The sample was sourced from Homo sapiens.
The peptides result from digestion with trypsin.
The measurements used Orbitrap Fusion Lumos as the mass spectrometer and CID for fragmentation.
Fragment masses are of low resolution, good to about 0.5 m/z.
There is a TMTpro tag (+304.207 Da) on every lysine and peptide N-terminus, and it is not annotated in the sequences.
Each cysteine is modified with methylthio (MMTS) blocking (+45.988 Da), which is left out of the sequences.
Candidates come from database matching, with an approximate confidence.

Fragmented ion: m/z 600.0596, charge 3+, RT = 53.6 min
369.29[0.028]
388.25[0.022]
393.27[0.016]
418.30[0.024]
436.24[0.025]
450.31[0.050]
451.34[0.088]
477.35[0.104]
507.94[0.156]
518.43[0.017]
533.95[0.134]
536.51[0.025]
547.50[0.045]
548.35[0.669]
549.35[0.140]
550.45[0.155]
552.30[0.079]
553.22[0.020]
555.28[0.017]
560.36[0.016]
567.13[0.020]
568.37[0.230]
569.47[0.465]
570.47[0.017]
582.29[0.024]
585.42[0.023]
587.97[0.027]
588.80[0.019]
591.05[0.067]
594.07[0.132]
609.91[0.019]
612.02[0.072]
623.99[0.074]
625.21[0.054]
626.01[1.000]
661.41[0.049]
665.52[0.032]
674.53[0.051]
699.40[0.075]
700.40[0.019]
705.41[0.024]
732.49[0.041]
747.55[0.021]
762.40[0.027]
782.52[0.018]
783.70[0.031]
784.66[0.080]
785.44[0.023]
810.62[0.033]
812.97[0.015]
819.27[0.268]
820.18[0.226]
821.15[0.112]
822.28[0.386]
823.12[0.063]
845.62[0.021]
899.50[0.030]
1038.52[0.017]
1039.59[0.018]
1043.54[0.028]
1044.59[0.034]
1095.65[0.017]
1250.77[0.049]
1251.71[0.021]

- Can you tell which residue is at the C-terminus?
  K, that is, lysine.

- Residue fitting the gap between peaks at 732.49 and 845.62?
  The spacing of 113.13 matches leucine or isoleucine (L/I), whose residue mass is 113.08.

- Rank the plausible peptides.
  KSELAIPK
ID confidence: almost certain

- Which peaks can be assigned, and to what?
  451.34 [y1] | 548.35 [y2] | 661.41 [y3] | 732.49 [y4] | 845.62 [y5] | 369.29 [b1^2+] | 477.35 [b3^2+] | 533.95 [b4^2+] | 569.47 [b5^2+] | 1250.77 [b6] | 626.01 [b6^2+] | 674.53 [b7^2+] | 594.07 [p-H2O^3+] | 549.35 [y2 isotope] | 1251.71 [b6 isotope]

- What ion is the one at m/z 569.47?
  The peak at m/z 569.47 is assigned to b5^2+, which represents the first 5 residues (KSELA), charge 2+.

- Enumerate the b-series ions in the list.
  b1, b3, b4, b5, b6 and b7.